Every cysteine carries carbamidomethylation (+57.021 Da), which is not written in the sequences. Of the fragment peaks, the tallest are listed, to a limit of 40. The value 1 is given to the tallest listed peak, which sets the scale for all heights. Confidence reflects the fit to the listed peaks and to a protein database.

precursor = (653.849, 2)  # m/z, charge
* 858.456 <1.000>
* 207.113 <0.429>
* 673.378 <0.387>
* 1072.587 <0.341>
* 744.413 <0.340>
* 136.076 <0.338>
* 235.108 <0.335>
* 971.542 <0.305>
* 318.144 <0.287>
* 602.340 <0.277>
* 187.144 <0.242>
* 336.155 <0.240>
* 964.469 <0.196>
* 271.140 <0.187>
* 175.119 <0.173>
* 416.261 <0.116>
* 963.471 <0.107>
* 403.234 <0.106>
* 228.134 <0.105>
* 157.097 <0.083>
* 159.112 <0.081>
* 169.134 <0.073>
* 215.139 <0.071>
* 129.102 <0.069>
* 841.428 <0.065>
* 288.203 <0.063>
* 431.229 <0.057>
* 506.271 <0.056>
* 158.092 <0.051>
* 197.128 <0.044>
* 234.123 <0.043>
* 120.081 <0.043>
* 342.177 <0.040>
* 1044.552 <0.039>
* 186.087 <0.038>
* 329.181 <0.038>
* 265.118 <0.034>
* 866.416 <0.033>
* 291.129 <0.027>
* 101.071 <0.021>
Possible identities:
1. AYTINAAWQLR: firm, 99%
Intensity explained: 82%
Bond coverage: 9 of 10
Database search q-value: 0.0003
Order taken from the database: A1-Y2
Peak labels: 175.12 y1, 288.20 y2, 416.26 y3, 602.34 y4, 673.38 y5, 744.41 y6, 858.46 y7, 971.54 y8, 1072.59 y9, 235.11 b2, 336.16 b3, 158.09 y1-NH3, 841.43 y7-NH3, 318.14 b3-H2O, 431.23 b4-H2O, 207.11 a2, 186.09 internal NA, 187.14 internal TI-CO, 197.13 internal TI-H2O, 215.14 internal TI, 228.13 internal IN, 265.12 internal YT, 329.18 internal TIN, 101.07 immonium Q, 136.08 immonium Y

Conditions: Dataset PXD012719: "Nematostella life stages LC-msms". organism=Nematostella vectensis. The protein sample was treated with trypsin for digestion. Spectra were acquired on Q Exactive. The peak lists were processed by MaxQuant, which moves fragments of known charge to their 1+ m/z.